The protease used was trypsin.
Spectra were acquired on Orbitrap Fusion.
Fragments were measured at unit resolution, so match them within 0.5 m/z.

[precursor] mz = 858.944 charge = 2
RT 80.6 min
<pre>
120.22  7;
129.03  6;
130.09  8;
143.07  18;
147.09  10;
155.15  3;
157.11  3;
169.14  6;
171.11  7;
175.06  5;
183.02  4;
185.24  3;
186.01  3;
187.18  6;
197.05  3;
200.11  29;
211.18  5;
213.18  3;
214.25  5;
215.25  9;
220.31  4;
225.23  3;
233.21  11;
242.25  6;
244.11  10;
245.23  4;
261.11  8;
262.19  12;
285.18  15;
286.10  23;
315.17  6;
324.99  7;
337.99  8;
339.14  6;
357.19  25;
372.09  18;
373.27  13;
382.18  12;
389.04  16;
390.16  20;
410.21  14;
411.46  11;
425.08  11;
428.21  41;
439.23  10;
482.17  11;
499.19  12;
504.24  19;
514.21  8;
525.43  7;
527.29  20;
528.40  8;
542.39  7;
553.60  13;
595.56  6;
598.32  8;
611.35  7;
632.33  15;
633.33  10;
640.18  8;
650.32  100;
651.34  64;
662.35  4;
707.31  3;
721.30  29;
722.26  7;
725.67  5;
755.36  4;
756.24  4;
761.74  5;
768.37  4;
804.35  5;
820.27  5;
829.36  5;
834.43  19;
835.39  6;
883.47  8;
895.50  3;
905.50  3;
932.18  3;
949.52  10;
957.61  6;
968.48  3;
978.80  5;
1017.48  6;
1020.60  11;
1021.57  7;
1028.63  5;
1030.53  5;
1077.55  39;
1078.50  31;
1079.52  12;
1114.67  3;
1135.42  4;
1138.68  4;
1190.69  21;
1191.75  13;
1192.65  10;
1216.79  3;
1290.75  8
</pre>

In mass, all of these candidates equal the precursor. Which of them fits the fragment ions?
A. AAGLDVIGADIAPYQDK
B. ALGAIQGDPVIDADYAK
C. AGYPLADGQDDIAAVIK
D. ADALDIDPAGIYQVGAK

Selected: A, AAGLDVIGADIAPYQDK. How many b and y ions does each candidate match? 19 for A, 5 for B, 4 for C and 3 for D.

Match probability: 99%
Identified fragments:
- 147.09: y(1)
- 262.19: y(2)
- 390.16: y(3)
- 650.32: y(5)
- 721.30: y(6)
- 834.43: y(7)
- 949.52: y(8)
- 1020.60: y(9)
- 1077.55: y(10)
- 1190.69: y(11)
- 143.07: b(2)
- 200.11: b(3)
- 428.21: b(5)
- 527.29: b(6)
- 768.37: b(9)
- 883.47: b(10)
- 129.03: y(1)-H2O
- 130.09: y(1)-NH3
- 244.11: y(2)-H2O
- 632.33: y(5)-H2O
- 410.21: b(5)-H2O
- 285.18: a(4)
- 528.40: b(6) M+1
- 722.26: y(6) M+1
- 835.39: y(7) M+1
- 1021.57: y(9) M+1
- 1078.50: y(10) M+1
- 1191.75: y(11) M+1